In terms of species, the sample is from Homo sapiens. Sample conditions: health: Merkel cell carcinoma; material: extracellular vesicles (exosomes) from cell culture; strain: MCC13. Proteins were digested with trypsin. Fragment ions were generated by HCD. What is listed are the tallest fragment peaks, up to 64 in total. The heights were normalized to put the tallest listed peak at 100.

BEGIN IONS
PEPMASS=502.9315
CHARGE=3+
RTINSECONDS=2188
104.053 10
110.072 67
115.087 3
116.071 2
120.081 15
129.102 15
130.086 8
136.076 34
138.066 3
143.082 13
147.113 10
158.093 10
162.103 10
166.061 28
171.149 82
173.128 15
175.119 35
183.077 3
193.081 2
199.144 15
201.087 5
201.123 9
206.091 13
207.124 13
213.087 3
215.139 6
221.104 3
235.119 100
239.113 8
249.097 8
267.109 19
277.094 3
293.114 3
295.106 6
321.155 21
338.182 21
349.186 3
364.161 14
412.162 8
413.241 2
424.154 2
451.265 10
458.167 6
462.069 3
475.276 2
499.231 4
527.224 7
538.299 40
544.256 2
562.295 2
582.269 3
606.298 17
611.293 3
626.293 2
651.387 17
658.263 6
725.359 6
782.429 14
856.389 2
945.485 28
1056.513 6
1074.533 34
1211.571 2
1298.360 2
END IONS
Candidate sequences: {"VVPHEYMLSIYR": "very high, 99%"}
Formula: C70H107N17O18S
Theoretical neutral mass: 1505.7701 Da
Precursor error: +1.7 ppm
Share of listed intensity explained: 78%
Cleavages seen: 10 of 11
Source protein: Growth/differentiation factor 6 (GDF6, Q6KF10)
Protein's organism: Homo sapiens
Stretches of unproven order: none
Marked peaks: 104.05 immonium M, 110.07 immonium H, 136.08 immonium Y, 158.09 y1-NH3, 171.15 a2, 173.13 int(LS-CO), 175.12 y1, 199.14 b2, 201.12 int(LS), 207.12 int(PH-CO), 235.12 int(PH), 239.11 int(HE-CO), 249.10 int(HE-H2O), 267.11 int(HE), 293.11 int(EY), 321.16 y2-NH3, 338.18 y2, 364.16 int(PHE), 424.15 int(EYM), 451.27 y3, 527.22 int(PHEY), 538.30 y4, 562.30 b5, 606.30 y9++, 651.39 y5, 658.26 int(PHEYM), 725.36 b6, 782.43 y6, 856.39 b7, 945.49 y7, 1056.51 b9, 1074.53 y8, 1211.57 y9